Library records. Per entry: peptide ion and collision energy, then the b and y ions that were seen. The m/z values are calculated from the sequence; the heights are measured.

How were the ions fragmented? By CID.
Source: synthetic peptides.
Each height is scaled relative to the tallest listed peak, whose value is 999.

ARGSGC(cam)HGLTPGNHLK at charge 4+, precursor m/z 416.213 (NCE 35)
-----
499.2353 / 999 b10²⁺
333.1593 / 900 b10³⁺
333.1901 / 900 y6²⁺
448.7114 / 819 b9²⁺
397.2558 / 741 y3
392.1694 / 572 b8²⁺
468.2180 / 464 b14³⁺
468.7667 / 464 y9²⁺
665.3729 / 440 y6
568.3202 / 394 y5
363.6587 / 322 b7²⁺
633.2938 / 270 b13²⁺
589.2511 / 223 b6
537.2961 / 197 y10²⁺
358.5332 / 196 y10³⁺
576.2723 / 167 b12²⁺
511.2987 / 164 y4
459.8946 / 162 y13³⁺
383.7140 / 161 y7²⁺
260.1969 / 102 y2
505.9126 / 98 b15³⁺
478.9017 / 73 y14³⁺
384.5173 / 64 b12³⁺
199.1315 / 56 y3²⁺
147.1128 / 55 y1
701.8233 / 51 b14²⁺
429.2205 / 42 b5
284.6637 / 36 y5²⁺
171.1044 / 35 y4³⁺
530.9354 / 34 y15³⁺
295.1292 / 32 b6²⁺
256.1451 / 29 y7³⁺
256.1530 / 29 y4²⁺
215.1139 / 23 b5²⁺
766.4206 / 23 y7
143.0871 / 22 b3²⁺
726.3100 / 22 b7
422.5316 / 22 b13³⁺
372.1990 / 21 b4
440.2560 / 21 y8²⁺
228.1455 / 16 b2
997.4632 / 15 b10
547.7617 / 14 b11²⁺
896.4155 / 13 b9
430.8839 / 13 y12³⁺
285.1670 / 8 b3
783.3315 / 8 b8
617.3115 / 7 y11²⁺
299.4767 / 7 b9³⁺
186.6031 / 6 b4²⁺
190.1116 / 5 y5³⁺
312.8469 / 5 y9³⁺
879.5047 / 4 y8
645.8222 / 4 y12²⁺
133.0901 / 3 y3³⁺
689.3383 / 3 y13²⁺
717.8489 / 2 y14²⁺
222.4625 / 2 y6³⁺
936.5261 / 1 y9
1265.5803 / 1 b13
795.8995 / 1 y15²⁺
-----

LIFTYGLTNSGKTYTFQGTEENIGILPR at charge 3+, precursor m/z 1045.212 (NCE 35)
-----
1375.1896 / 999 b25²⁺
385.2558 / 314 y3
1318.6476 / 177 b24²⁺
555.3613 / 170 y5
1290.1368 / 165 b23²⁺
1198.6426 / 132 y11
1023.5510 / 122 b9
968.4962 / 121 b17²⁺
911.5309 / 100 y8
1233.5948 / 96 b22²⁺
668.4454 / 67 y6
997.0069 / 66 b18²⁺
1012.5260 / 55 y18²⁺
782.4883 / 51 y7
1163.5873 / 51 y21²⁺
1454.2297 / 48 y26²⁺
1248.6401 / 47 y23²⁺
1141.6212 / 44 y10
737.3884 / 41 y13²⁺
1396.7471 / 40 b13
498.3398 / 39 y4
787.9123 / 39 y14²⁺
1113.0635 / 38 y20²⁺
1559.8104 / 38 b14
808.4603 / 33 b7
1295.6995 / 33 b12
909.5081 / 33 b8
904.4669 / 32 b16²⁺
1176.5734 / 30 b21²⁺
638.3548 / 26 b5
780.4089 / 24 b14²⁺
663.8542 / 24 y12²⁺
695.3763 / 23 b6
1112.0520 / 22 b20²⁺
1110.5830 / 21 b10
1326.7012 / 21 y12
1167.6045 / 19 b11
1473.7697 / 19 y13
1660.8582 / 17 b15
475.2915 / 16 b4
1574.8173 / 12 y14
571.3142 / 11 y10²⁺
1807.9265 / 11 b16
869.4440 / 9 y15²⁺
1040.5735 / 8 y9
1380.6956 / 8 y25²⁺
648.3533 / 6 b12²⁺
520.7904 / 6 y9²⁺
374.2438 / 6 b3
1838.9283 / 6 y16
1935.9851 / 4 b17
456.2691 / 3 y8²⁺
1510.7719 / 2 y27²⁺
-----

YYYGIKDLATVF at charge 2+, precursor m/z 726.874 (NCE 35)
-----
1188.5935 / 999 b10
660.3028 / 923 b5
645.3425 / 867 y11²⁺
1087.5459 / 609 b9
1016.5088 / 539 b8
265.1547 / 480 y2
793.4454 / 462 y7
1126.6143 / 387 y10
963.5510 / 293 y9
544.2766 / 288 b9²⁺
327.1339 / 253 b2
490.1973 / 231 b3
437.2395 / 227 y4
1287.6620 / 200 b11
665.3505 / 195 y6
788.3978 / 165 b6
547.2188 / 158 b4
482.2791 / 142 y9²⁺
366.2024 / 135 y3
563.8108 / 132 y10²⁺
906.5295 / 114 y8
903.4247 / 112 b7
550.3235 / 95 y5
1289.6776 / 79 y11
397.2263 / 51 y7²⁺
452.2160 / 33 b7²⁺
508.7580 / 32 b8²⁺
-----

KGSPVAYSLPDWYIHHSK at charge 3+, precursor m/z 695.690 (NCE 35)
-----
591.7881 / 999 y9²⁺
903.4935 / 958 b9
1182.5691 / 741 y9
485.7483 / 679 y7²⁺
970.4894 / 669 y7
906.9570 / 572 y15²⁺
621.3467 / 460 y5
508.2627 / 447 y4
1115.5731 / 421 b11
790.4094 / 388 b8
784.4100 / 358 y6
926.4625 / 337 b16²⁺
773.3779 / 304 y12²⁺
950.4730 / 275 y16²⁺
858.4307 / 271 y14²⁺
371.2037 / 255 y3
857.9330 / 246 b15²⁺
540.3140 / 185 b6
651.3299 / 165 b12²⁺
808.8964 / 165 y13²⁺
703.3774 / 137 b7
469.2769 / 119 b5
234.1448 / 114 y2
1085.5164 / 91 y8
648.3302 / 88 y10²⁺
1301.6525 / 79 b12
395.7083 / 64 b8²⁺
352.1923 / 63 b7²⁺
732.8615 / 54 b13²⁺
543.2618 / 53 y8²⁺
1577.7998 / 52 b14
1464.7158 / 45 b13
392.7086 / 44 y6²⁺
558.2902 / 44 b11²⁺
273.1557 / 32 b3
1382.6852 / 32 y11
311.1770 / 31 y5²⁺
254.6350 / 30 y4²⁺
452.2504 / 24 b9²⁺
235.1421 / 22 b5²⁺
1295.6531 / 20 y10
789.4036 / 18 b14²⁺
370.2085 / 14 b4
270.6606 / 14 b6²⁺
1545.7485 / 9 y12
500.7767 / 8 b10²⁺
1715.8540 / 7 y14
1000.5462 / 5 b10
1616.7856 / 4 y13
1714.8588 / 3 b15
186.1055 / 1 y3²⁺
186.1237 / 1 b2
-----

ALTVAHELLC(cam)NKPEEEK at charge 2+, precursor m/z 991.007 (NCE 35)
-----
631.2933 / 999 y5
1350.7198 / 915 b12
948.5513 / 642 b9
835.4672 / 564 b8
1259.6300 / 516 y10
1033.4619 / 498 y8
917.9538 / 489 b16²⁺
722.3832 / 473 b7
1146.5459 / 405 y9
1388.6726 / 391 y11
1525.7316 / 367 y12
763.3694 / 359 y12²⁺
898.9460 / 334 y15²⁺
1222.6249 / 333 b11
798.8879 / 305 y13²⁺
1108.5819 / 263 b10
853.4326 / 226 b15²⁺
759.3883 / 196 y6
873.4312 / 190 y7
848.4222 / 184 y14²⁺
1596.7687 / 170 y13
593.3406 / 162 b6
1576.8152 / 117 b14
1705.8578 / 75 b15
694.8400 / 68 y11²⁺
405.1980 / 62 y3
724.3900 / 53 b13²⁺
788.9113 / 48 b14²⁺
955.4880 / 47 y16²⁺
534.2406 / 37 y4
456.2816 / 33 b5
1447.7726 / 22 b13
1695.8370 / 15 y14
385.2445 / 13 b4
1796.8848 / 12 y15
1834.9004 / 10 b16
286.1761 / 9 b3
517.2346 / 8 y8²⁺
630.3187 / 7 y10²⁺
276.1554 / 4 y2
573.7766 / 2 y9²⁺
418.2372 / 1 b8²⁺
-----

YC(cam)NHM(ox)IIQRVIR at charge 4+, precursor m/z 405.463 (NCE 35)
-----
485.9272 / 999 y11³⁺
522.8210 / 996 y8²⁺
432.5837 / 971 y10³⁺
449.3033 / 323 y7²⁺
392.7612 / 280 y6²⁺
394.5694 / 176 y9³⁺
348.8831 / 150 y8³⁺
411.5269 / 149 b9³⁺
324.1013 / 115 b2
288.1052 / 112 b4²⁺
288.2030 / 112 y2
387.2714 / 106 y3
361.6229 / 99 b5²⁺
474.7069 / 78 b7²⁺
336.2192 / 69 y5²⁺
272.1899 / 62 y4²⁺
591.3504 / 50 y9²⁺
575.2031 / 39 b4
262.1766 / 30 y6³⁺
175.1190 / 30 y1
438.1442 / 16 b3
784.5152 / 14 y6
181.7957 / 13 y4³⁺
482.2444 / 12 b11³⁺
224.4819 / 8 y5³⁺
418.1649 / 8 b6²⁺
543.3726 / 7 y4
666.3210 / 5 b10²⁺
538.7363 / 5 b8²⁺
722.2385 / 5 b5
835.3226 / 4 b6
671.4311 / 4 y5
648.3719 / 2 y10²⁺
728.3872 / 2 y11²⁺
194.1394 / 1 y3²⁺
897.5992 / 1 y7
-----